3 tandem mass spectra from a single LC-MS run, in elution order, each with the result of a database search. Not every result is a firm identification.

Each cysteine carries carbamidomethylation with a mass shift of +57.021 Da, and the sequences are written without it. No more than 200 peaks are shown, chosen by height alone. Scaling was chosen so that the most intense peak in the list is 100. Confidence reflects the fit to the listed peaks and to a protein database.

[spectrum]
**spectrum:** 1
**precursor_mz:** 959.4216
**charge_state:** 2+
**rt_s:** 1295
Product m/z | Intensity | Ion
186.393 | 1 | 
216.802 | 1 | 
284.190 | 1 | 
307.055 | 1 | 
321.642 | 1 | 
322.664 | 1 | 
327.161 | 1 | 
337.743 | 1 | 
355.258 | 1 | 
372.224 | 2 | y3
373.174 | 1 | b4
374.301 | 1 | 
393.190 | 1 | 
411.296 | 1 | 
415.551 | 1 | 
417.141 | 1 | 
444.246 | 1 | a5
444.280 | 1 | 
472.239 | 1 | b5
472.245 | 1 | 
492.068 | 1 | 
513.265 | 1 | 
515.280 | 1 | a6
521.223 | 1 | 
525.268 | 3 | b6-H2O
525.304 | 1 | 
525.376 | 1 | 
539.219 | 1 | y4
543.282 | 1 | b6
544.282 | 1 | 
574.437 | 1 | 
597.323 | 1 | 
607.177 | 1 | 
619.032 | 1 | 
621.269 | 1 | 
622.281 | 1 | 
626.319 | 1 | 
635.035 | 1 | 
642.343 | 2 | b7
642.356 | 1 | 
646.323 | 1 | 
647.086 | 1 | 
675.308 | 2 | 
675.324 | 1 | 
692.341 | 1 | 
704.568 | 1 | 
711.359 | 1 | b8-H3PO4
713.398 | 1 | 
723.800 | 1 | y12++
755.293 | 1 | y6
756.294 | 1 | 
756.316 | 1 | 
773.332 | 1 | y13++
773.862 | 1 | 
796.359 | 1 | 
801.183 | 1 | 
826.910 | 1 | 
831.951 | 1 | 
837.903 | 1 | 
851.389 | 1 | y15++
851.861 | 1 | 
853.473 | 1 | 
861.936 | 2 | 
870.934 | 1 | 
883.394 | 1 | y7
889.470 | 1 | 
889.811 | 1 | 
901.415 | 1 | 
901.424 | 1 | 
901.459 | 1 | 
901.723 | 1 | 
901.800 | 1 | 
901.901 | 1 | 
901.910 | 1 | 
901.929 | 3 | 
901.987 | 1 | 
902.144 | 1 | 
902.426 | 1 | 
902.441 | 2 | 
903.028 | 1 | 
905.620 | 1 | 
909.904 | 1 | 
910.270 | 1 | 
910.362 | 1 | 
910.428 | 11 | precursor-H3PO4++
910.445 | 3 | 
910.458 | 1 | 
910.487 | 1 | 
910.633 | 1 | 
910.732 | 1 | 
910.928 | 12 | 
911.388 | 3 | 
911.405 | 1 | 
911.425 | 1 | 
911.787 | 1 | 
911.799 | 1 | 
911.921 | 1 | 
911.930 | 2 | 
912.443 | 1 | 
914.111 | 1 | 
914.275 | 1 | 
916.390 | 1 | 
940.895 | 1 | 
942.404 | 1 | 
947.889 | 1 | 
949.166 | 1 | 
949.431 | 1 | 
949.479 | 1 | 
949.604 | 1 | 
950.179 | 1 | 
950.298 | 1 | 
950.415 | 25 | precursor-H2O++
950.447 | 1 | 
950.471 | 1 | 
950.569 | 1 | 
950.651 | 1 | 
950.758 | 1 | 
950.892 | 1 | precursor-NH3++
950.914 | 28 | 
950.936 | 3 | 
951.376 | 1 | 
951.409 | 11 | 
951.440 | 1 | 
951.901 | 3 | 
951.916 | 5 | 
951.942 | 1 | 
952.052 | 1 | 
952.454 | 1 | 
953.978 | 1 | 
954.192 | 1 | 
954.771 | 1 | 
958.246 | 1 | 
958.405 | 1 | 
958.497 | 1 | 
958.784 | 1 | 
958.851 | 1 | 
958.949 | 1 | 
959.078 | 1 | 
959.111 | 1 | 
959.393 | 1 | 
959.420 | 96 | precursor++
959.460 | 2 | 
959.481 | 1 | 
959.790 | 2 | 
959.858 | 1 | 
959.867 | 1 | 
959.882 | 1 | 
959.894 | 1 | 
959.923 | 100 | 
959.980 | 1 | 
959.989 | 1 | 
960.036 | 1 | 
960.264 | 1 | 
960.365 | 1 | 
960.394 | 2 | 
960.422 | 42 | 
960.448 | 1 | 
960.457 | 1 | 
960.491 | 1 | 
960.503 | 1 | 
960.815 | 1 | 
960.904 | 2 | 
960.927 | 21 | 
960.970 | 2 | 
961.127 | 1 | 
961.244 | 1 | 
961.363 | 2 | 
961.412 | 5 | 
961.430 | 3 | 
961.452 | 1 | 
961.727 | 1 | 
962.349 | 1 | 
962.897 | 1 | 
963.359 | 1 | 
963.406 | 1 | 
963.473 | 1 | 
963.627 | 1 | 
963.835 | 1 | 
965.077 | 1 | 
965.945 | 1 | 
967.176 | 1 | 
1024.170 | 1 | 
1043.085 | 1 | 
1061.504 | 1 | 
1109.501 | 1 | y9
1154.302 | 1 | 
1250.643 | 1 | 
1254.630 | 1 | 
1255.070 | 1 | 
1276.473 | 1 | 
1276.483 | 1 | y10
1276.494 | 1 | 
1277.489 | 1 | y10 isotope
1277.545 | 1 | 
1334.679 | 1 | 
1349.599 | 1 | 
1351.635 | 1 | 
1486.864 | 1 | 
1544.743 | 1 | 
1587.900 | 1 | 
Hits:
1. ESGVVAVS[+79.9663]PEKSES[+79.9663]PQK (90%)
Theoretical neutral mass: 1916.8170 Da; Residues the ladder does not order: E1-S2, G3-V4, P9-E10, S12-E13, P15-K17

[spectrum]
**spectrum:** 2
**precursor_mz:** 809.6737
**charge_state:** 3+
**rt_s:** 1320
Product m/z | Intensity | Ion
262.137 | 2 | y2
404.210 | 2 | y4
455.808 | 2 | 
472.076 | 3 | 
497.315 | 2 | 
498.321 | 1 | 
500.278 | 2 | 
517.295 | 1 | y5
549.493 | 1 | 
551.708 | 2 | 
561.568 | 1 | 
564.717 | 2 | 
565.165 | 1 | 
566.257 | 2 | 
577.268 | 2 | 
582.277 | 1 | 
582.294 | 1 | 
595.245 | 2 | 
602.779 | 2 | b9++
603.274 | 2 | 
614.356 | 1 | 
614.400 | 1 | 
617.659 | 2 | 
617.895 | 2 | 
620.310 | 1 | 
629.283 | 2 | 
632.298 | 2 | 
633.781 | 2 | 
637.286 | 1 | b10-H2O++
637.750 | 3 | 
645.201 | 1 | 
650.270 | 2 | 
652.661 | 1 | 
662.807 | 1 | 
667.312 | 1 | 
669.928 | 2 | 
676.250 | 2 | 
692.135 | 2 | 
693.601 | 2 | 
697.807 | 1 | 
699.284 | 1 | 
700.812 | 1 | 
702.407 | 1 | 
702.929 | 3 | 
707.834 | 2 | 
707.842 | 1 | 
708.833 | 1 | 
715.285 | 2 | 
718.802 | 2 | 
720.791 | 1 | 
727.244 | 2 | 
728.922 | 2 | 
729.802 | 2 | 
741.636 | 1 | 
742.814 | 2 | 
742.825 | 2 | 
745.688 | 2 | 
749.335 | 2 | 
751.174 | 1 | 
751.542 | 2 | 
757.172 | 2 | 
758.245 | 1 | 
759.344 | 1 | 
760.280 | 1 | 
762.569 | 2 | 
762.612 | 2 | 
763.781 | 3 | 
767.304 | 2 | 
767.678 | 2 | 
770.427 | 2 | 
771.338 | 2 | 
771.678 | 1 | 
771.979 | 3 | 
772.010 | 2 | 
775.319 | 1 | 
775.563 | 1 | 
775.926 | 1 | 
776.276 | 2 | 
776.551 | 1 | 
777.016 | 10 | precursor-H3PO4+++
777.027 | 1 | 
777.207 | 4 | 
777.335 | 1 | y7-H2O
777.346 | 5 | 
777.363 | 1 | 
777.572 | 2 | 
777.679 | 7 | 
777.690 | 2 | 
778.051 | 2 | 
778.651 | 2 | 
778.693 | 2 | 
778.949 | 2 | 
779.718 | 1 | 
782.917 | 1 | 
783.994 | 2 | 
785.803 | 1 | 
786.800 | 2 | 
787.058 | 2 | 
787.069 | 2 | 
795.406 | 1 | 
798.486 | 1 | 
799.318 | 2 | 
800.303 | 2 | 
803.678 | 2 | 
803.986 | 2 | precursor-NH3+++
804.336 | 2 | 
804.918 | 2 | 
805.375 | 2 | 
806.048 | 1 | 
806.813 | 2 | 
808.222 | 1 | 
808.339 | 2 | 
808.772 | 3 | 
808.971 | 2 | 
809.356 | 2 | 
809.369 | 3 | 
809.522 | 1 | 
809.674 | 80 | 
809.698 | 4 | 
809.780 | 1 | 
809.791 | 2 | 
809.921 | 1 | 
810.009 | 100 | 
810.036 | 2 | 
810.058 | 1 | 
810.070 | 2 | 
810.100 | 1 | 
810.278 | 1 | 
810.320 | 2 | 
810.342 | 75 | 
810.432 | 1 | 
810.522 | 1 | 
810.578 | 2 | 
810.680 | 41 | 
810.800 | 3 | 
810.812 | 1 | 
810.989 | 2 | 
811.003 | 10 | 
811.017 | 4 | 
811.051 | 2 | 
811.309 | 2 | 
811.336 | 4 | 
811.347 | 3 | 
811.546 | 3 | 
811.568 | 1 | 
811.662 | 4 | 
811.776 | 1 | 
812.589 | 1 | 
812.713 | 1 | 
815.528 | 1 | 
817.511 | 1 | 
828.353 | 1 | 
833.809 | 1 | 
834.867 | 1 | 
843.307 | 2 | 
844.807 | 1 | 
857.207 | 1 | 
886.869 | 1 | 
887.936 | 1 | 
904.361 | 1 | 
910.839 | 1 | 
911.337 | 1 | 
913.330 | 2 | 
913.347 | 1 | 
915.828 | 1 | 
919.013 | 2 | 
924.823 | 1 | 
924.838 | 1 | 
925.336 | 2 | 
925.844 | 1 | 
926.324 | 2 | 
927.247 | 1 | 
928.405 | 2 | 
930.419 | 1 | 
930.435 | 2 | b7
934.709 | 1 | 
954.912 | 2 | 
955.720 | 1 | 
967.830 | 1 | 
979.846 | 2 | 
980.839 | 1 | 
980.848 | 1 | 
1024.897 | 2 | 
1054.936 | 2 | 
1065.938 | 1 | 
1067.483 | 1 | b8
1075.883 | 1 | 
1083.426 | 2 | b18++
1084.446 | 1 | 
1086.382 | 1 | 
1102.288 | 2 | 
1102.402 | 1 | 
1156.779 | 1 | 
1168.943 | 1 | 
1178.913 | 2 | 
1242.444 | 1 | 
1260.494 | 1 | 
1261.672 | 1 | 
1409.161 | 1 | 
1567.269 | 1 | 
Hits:
1. IREEELCHHSSSS[+79.9663]T[+79.9663]PLAADK (15%)
2. IREEELCHHSS[+79.9663]SST[+79.9663]PLAADK (10%)
3. IREEELCHHSSS[+79.9663]ST[+79.9663]PLAADK (10%)
4. IREEELCHHS[+79.9663]SSST[+79.9663]PLAADK (10%)
5. none of these (55%)

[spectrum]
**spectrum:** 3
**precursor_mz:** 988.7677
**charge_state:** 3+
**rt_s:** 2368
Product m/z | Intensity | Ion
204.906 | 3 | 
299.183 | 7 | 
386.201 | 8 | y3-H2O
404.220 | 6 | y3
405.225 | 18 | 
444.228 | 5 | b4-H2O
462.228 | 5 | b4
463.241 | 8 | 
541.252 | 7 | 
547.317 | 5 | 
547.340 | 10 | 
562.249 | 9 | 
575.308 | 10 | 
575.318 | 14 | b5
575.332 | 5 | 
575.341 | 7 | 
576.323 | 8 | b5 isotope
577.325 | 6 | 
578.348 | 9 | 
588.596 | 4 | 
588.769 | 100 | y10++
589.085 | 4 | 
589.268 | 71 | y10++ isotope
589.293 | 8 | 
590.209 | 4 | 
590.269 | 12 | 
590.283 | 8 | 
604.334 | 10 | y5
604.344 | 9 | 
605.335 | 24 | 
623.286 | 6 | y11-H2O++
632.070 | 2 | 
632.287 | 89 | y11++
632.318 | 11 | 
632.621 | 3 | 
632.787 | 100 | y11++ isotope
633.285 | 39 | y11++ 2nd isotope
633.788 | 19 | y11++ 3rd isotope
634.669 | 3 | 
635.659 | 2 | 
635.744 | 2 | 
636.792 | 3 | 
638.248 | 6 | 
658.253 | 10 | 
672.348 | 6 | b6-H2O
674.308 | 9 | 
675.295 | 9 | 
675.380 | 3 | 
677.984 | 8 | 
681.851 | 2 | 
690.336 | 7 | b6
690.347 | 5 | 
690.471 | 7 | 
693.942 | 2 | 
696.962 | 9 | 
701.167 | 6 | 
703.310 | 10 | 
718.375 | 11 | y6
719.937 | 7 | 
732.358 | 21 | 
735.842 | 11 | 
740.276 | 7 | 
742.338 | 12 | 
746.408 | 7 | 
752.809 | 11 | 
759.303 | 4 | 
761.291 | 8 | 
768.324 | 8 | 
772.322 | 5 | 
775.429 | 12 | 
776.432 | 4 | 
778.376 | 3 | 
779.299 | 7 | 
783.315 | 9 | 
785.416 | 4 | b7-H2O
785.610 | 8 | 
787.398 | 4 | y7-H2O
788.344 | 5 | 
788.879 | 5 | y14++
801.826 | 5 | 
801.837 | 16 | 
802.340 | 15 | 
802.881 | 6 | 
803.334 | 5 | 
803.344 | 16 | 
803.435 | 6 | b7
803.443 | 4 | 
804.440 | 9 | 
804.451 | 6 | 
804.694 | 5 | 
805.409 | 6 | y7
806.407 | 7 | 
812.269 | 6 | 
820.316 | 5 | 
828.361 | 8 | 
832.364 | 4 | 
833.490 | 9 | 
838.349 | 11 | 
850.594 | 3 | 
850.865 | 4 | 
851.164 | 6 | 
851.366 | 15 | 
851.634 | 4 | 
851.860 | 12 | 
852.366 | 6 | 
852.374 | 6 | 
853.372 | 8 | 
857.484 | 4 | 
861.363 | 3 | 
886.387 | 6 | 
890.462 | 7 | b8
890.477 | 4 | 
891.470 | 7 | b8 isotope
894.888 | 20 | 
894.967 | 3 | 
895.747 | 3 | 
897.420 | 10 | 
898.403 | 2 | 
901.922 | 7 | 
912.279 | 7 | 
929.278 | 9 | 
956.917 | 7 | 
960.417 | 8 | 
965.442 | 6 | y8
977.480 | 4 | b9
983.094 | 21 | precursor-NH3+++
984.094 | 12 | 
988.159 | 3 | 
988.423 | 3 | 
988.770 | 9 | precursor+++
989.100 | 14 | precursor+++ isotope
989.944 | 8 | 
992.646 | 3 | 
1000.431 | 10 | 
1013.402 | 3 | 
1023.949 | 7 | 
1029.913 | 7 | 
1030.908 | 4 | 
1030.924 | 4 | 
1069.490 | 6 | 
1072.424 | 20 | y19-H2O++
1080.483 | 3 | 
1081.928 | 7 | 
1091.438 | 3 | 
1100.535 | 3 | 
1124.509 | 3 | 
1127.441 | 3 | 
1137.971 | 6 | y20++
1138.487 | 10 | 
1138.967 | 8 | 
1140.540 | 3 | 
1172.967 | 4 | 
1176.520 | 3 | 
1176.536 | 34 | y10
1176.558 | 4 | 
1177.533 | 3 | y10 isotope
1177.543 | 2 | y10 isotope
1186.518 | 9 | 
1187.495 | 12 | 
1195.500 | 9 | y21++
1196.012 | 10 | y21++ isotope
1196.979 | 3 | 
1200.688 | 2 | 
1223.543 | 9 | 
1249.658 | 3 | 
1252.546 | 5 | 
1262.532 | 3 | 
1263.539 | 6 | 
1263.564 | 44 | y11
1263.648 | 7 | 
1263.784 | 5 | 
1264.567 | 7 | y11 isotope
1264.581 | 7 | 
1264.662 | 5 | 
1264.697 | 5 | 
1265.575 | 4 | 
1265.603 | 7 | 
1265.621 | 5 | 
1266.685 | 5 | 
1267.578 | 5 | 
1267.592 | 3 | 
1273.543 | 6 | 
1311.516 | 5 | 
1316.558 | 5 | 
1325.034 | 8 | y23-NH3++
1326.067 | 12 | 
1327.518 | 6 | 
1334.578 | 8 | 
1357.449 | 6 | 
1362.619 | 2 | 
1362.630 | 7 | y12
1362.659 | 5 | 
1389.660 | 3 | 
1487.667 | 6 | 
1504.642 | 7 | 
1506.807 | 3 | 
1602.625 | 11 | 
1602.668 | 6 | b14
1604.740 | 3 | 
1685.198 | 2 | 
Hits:
1. GIQYIDLSSDS[+79.9663]EDVVSPNCSNTVQEK (45%)
2. GIQYIDLSS[+79.9663]DSEDVVSPNCSNTVQEK (45%)
3. GIQYIDLS[+79.9663]SDSEDVVSPNCSNTVQEK (10%)

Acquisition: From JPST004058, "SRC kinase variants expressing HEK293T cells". Material from Homo sapiens was analysed. Conditions of this sample: strain: HEK293T; material: cell lysate; extract: TiO2 phosphopeptide enrichment; genotype: GFP only (control). The digesting enzyme was trypsin.